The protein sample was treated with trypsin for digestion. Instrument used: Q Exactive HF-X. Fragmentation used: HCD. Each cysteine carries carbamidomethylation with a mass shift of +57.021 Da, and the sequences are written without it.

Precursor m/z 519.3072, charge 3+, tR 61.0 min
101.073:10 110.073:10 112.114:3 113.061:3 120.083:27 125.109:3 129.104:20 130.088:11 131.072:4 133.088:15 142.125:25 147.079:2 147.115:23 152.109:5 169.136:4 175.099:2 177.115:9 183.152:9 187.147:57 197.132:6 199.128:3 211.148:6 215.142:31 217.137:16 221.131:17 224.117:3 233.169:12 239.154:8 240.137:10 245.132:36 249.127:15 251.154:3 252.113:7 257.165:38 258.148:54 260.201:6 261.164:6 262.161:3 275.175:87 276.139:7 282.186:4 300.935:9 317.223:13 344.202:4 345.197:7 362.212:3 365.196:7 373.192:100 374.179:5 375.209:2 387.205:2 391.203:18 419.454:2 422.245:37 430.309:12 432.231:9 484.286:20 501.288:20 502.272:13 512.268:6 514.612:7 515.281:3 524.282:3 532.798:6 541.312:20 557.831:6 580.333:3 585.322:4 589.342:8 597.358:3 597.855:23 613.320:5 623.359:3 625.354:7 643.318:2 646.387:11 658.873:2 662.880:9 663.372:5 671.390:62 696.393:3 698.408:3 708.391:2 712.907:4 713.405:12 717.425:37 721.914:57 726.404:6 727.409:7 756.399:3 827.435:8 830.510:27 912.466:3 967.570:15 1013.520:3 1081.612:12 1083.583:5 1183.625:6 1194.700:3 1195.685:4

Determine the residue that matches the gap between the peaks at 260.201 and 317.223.
The spacing of 57.022 matches glycine (G), whose residue mass is 57.021.

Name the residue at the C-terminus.
K (lysine).

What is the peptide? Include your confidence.
ITFLNHLASELGLK - 99%

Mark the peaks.
imm. H at 110.073 | imm. F at 120.083 | y1-H2O at 129.104 | y1-NH3 at 130.088 | y1 at 147.115 | a2 at 187.147 | b2-H2O at 197.132 | b2 at 215.142 | y2 at 260.201 | y3 at 317.223 | b3-H2O at 344.202 | b3 at 362.212 | int(LNH) at 365.196 | int(FLN) at 375.209 | y4 at 430.309 | y9(2+) at 484.286 | int(FLNH) at 512.268 | y10-NH3(2+) at 532.798 | y10(2+) at 541.312 | b5 at 589.342 | y11(2+) at 597.855 | y6 at 646.387 | y12-NH3(2+) at 662.880 | y12(2+) at 671.390 | b13-H2O(2+) at 696.393 | a6 at 698.408 | b6-H2O at 708.391 | y13-H2O(2+) at 712.907 | y13-NH3(2+) at 713.405 | y7 at 717.425 | y13(2+) at 721.914 | b6 at 726.404 | y8 at 830.510 | y9 at 967.570 | y10 at 1081.612 | y11 at 1194.700

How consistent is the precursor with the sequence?
The error is +14.6 ppm relative to the theoretical m/z of 519.2996.